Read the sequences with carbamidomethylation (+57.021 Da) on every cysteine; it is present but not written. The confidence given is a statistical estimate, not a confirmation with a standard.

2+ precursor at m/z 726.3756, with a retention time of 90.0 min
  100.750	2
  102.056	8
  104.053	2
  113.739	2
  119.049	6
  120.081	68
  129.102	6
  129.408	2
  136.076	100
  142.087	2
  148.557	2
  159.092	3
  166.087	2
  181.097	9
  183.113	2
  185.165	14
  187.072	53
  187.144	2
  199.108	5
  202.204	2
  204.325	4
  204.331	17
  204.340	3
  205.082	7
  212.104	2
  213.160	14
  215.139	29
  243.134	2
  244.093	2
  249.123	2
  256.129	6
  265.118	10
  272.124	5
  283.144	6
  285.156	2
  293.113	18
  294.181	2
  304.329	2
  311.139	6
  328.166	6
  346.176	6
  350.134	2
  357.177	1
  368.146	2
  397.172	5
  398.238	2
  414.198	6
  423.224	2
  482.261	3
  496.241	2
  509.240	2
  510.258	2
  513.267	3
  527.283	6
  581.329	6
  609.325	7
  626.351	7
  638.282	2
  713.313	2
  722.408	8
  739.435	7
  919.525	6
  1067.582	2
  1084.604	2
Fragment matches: 205.082 [y2], 368.146 [y3], 713.313 [y6], 213.160 [b2], 626.351 [b6], 739.435 [b7], 1084.604 [b10], 187.072 [y2-18], 350.134 [y3-18], 609.325 [b6-17], 722.408 [b7-17], 919.525 [b9-18], 1067.582 [b10-17], 185.165 [a2], 181.097 [int. PT-18], 199.108 [int. PT], 215.139 [int. EL-28], 243.134 [int. EL], 244.093 [int. NE], 249.123 [int. TF], 265.118 [int. YE-28], 283.144 [int. FY-28], 285.156 [int. LGN], 293.113 [int. YE], 311.139 [int. FY], 328.166 [int. PTF-18], 346.176 [int. PTF], 357.177 [int. NEL], 398.238 [int. ILGN], 414.198 [int. LGNE], 509.240 [int. PTFY], 638.282 [int. PTFYE], 102.056 [E immonium], 120.081 [F immonium], 136.076 [Y immonium]
Rank 1: VILGNELPTFYEG, fairly confident, 90%
Formula: C68H102N14O21 | Theoretical neutral mass: 1450.7344 Da | Explained intensity: 81% | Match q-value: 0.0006 | Measured neutral mass: 1450.737 Da | Stretches of unproven order: V1-I2, L3-E6, P8-F10, E12-G13

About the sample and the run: Digestion was done with trypsin. Which instrument? Q Exactive.